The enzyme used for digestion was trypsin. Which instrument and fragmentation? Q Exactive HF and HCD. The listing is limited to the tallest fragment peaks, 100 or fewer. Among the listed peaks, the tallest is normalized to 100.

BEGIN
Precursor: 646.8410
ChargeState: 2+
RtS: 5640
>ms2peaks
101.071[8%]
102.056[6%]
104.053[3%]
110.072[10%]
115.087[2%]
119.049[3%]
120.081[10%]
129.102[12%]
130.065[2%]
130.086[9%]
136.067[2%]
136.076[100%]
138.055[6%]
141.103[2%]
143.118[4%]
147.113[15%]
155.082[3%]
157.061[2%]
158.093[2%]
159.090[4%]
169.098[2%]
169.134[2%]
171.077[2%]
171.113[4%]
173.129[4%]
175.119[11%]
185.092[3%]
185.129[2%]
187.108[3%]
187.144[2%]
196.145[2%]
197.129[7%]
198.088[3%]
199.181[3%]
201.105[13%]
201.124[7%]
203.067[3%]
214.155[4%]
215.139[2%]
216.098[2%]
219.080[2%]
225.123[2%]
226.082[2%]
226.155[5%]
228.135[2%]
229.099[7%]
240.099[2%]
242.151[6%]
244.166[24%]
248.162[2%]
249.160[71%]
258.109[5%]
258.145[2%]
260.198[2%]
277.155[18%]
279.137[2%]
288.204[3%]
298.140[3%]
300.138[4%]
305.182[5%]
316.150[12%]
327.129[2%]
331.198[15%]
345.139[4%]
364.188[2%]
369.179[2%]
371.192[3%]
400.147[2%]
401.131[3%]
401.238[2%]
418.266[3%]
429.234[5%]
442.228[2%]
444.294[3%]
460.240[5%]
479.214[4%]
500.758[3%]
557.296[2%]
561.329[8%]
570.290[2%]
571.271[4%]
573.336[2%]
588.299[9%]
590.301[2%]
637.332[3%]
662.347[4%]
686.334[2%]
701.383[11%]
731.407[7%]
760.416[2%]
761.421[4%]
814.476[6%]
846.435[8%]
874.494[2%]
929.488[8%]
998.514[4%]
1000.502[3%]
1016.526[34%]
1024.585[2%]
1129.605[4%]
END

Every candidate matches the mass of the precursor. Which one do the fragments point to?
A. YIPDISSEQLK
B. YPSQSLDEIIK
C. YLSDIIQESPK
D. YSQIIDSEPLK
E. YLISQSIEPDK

Answer: C
Matched b and y ion counts: 6 for A, 3 for B, 12 for C, 3 for D and 4 for E.

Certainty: 99%
Fragment annotation: imm Q 101.071; imm E 102.056; y1-H2O 129.102; y1-NH3 130.086; imm Y 136.076; y1 147.113; int. LS-CO 173.129; int. SP 185.092; int. LS 201.124; int. SD 203.067; int. IQ-CO 214.155; y2-H2O 226.155; int. QE-H2O 240.099; int. IQ 242.151; y2 244.166; a2 249.160; int. QE 258.109; b2 277.155; int. LSD-H2O 298.140; int. LSD 316.150; int. QES-H2O 327.129; y3 331.198; int. QES 345.139; b3 364.188; int. IQE 371.192; int. LSDI 429.234; y4-H2O 442.228; y4 460.240; b4 479.214; y5-H2O 570.290; y5-NH3 571.271; y5 588.299; y6 701.383; y8 929.488; y9-H2O 998.514; y9 1016.526; y10 1129.605